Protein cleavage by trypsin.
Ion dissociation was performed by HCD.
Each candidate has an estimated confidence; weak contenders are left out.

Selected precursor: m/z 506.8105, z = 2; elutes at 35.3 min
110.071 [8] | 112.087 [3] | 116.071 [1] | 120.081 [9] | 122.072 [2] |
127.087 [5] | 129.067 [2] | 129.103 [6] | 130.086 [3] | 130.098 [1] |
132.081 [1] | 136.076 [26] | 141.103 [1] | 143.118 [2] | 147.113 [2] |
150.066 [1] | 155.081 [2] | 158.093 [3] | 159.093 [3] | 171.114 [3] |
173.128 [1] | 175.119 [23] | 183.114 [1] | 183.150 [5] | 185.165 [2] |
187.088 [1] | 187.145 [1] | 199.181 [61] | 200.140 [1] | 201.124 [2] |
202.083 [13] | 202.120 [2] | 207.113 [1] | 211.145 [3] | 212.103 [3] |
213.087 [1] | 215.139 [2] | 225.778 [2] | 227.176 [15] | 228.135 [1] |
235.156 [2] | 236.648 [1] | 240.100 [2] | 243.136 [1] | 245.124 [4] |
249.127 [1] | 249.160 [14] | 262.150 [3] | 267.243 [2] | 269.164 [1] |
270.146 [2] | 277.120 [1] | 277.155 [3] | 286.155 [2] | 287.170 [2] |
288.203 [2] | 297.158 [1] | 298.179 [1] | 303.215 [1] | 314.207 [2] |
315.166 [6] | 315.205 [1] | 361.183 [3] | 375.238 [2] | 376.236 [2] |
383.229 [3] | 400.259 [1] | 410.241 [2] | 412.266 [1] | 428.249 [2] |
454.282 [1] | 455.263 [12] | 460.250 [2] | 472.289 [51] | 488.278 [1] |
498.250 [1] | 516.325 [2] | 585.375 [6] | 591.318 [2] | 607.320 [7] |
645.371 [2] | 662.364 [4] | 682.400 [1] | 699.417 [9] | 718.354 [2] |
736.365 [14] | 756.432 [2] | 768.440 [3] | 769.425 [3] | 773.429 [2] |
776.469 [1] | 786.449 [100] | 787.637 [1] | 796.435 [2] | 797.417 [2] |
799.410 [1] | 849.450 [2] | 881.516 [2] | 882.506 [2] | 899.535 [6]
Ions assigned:
y1 175.119
y2 262.150
y3 375.238
y4 472.289
y4(2+) 236.648
y5 585.375
y6 699.417
y7 786.449
y8 899.535
b2 227.176
b3 314.207
b4 428.249
y1-NH3 158.093
y2-NH3 245.124
y4-H2O 454.282
y4-NH3 455.263
y4-NH3(2+) 228.135
y7-H2O 768.440
y7-NH3 769.425
y8-H2O 881.516
y8-NH3 882.506
b4-H2O 410.241
a2 199.181
a4 400.259
internal LS-CO 173.128
internal LS-H2O 183.114
internal IP-CO 183.150
internal LS 201.124
internal SN 202.083
internal IP 211.145
internal LSN-H2O 297.158
internal PIS 298.179
internal LSN 315.166
Imm-R-NH3 112.087
First choice: ILSNIPISR 0.45 or LISNIPISR 0.25 or IISNIPISR 0.25
Mass alone cannot separate the I and L versions.
Neutral mass: 1011.606 Da